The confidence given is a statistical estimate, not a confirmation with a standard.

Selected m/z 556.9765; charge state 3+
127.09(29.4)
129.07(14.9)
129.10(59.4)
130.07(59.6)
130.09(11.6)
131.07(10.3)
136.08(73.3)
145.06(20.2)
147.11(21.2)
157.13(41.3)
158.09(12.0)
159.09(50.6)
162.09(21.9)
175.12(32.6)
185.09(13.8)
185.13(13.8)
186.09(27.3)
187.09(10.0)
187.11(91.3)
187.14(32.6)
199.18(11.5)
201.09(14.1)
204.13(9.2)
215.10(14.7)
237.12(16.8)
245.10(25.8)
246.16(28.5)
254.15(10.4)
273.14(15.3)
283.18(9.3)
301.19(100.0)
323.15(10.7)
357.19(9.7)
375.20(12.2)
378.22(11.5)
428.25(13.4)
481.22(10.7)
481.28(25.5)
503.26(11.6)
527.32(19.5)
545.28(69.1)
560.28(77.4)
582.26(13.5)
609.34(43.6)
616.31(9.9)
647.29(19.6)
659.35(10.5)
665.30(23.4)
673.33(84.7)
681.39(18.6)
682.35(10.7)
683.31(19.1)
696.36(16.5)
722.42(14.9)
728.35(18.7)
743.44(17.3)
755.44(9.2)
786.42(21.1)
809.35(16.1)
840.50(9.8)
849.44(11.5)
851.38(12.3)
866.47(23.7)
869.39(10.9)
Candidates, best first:
#1 ALKDVK[Carbamyl]GQIGAPM[Oxidation]PGK (confidence 0.85)
Modified residues: carbamylation on K6 and oxidation on M13
Formula: C72H125N21O22S
Calculated mass: 1667.9029 Da
Precursor error: +2.9 ppm
Matched intensity: 46%
Cleavages seen: 11 of 15
Protein match: Pyruvate carboxylase, mitochondrial (PC, P11498)
Residues the ladder does not order: A1-L2, K3-D4, K6-G7, P12-M13
Fragment ions:
| m/z | ion |
|---|---|
| 129.10 | y1-H2O |
| 130.09 | y1-NH3 |
| 147.11 | y1 |
| 157.13 | a2 |
| 185.13 | b2 |
| 187.11 | y2-NH3 |
| 204.13 | y2 |
| 273.14 | y5^2 |
| 283.18 | y3-H2O |
| 301.19 | y3 |
| 357.19 | int K[Carbamyl]GQ |
| 378.22 | b7^2 |
| 428.25 | b4 |
| 481.28 | y5-CH4SO |
| 527.32 | b5 |
| 545.28 | y5 |
| 609.34 | y7-CH4SO |
| 616.31 | y6 |
| 673.33 | y7 |
| 681.39 | b6-NH3 |
| 722.42 | y8-CH4SO |
| 755.44 | b7 |
| 786.42 | y8 |
| 866.47 | b8-NH3 |

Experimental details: The sample was prepared from Homo sapiens. Digest: trypsin. These are HCD spectra acquired on Q Exactive HF.